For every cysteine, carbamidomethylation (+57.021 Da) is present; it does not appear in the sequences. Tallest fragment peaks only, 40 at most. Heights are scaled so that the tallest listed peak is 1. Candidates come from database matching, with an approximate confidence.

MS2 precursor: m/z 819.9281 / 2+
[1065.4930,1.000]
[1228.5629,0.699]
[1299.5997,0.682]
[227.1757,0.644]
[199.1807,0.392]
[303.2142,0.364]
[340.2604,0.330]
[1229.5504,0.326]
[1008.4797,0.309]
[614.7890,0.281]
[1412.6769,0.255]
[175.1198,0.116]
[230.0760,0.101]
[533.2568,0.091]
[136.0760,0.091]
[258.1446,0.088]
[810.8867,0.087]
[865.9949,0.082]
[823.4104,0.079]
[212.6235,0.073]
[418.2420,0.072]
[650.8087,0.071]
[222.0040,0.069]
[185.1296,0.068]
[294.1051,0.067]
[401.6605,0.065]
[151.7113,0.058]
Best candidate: LLLAYGGQEFEDKR
Probability correct: 99%
Molecular formula: C74H115N19O23
Calculated mass: 1637.8413 Da
Mass error: +0.2 ppm
Cleavages seen: 8 of 13
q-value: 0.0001
Protein: glutathione transferase (LOC113497263, A0A7E5VWQ0)
Position in protein: 20-33
Taxon: Trichoplusia ni
Order taken from the database: G7-E11
Peak labels: 175.1198 -> y1 | 303.2142 -> y2 | 418.2420 -> y3 | 1008.4797 -> y8 | 1065.4930 -> y9 | 533.2568 -> y9++ | 1228.5629 -> y10 | 614.7890 -> y10++ | 1299.5997 -> y11 | 1412.6769 -> y12 | 227.1757 -> b2 | 340.2604 -> b3 | 199.1807 -> a2 | 185.1296 -> int(LA) | 136.0760 -> Y immonium

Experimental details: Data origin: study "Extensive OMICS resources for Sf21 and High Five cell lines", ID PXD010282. The study covers Spodoptera frugiperda and Trichoplusia ni. Conditions of this sample: strain: High Five; material: cells; extract: tryptic peptides, high pH reversed-phase prefractionated; method: MaxQuant Andromeda peak list, HCD FTMS. The enzyme used for digestion was trypsin. Fragment m/z values are singly charged equivalents where a charge could be assigned, and as recorded otherwise.